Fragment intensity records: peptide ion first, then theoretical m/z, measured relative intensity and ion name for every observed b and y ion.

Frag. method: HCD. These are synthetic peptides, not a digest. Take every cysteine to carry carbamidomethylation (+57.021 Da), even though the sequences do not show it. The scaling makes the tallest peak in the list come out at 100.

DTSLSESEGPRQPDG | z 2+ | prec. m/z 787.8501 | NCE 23
> [191.066,3] (y2)
> [217.082,13] (b2)
> [288.119,91] (y3)
> [304.114,20] (b3)
> [416.178,10] (y4)
> [417.198,24] (b4)
> [504.230,19] (b5)
> [572.279,6] (y5)
> [579.755,7] (y11²⁺)
> [580.265,2] (b11²⁺)
> [633.273,16] (b6)
> [636.297,16] (y12²⁺)
> [644.294,12] (b12²⁺)
> [669.331,60] (y6)
> [679.813,27] (y13²⁺)
> [692.821,4] (b13²⁺)
> [720.305,9] (b7)
> [726.353,100] (y7)
> [730.337,4] (y14²⁺)
> [750.334,11] (b14²⁺)
> [849.347,10] (b8)
> [855.396,29] (y8)
> [906.369,11] (b9)
> [942.428,69] (y9)
> [1071.470,39] (y10)
> [1158.502,79] (y11)
> [1159.523,36] (b11)
> [1271.586,8] (y12)
> [1287.581,40] (b12)
> [1358.618,3] (y13)

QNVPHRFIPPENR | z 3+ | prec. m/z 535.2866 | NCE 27
> [175.119,8] (y1)
> [243.109,12] (b2)
> [289.162,9] (y2)
> [306.659,40] (y5²⁺)
> [342.177,9] (b3)
> [366.699,2] (b6²⁺)
> [440.233,17] (b7²⁺)
> [496.775,10] (b8²⁺)
> [514.785,8] (y8²⁺)
> [515.257,23] (y4)
> [583.315,7] (y9²⁺)
> [612.310,100] (y5)
> [631.841,85] (y10²⁺)
> [681.375,20] (y11²⁺)
> [715.370,2] (b12²⁺)
> [725.394,2] (y6)
> [738.397,12] (y12²⁺)
> [879.458,2] (b7)
> [992.542,6] (b8)

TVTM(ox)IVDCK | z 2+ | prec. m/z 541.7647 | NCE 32
> [147.113,12] (y1)
> [201.123,62] (b2)
> [261.123,3] (y4²⁺)
> [302.171,10] (b3)
> [307.143,100] (y2)
> [391.183,7] (y6²⁺)
> [422.170,48] (y3)
> [441.707,35] (y7²⁺)
> [449.206,6] (b4)
> [491.241,2] (y8²⁺)
> [521.239,53] (y4)
> [562.291,6] (b5)
> [634.323,70] (y5)
> [781.358,25] (y6)
> [882.406,95] (y7)
> [981.474,2] (y8)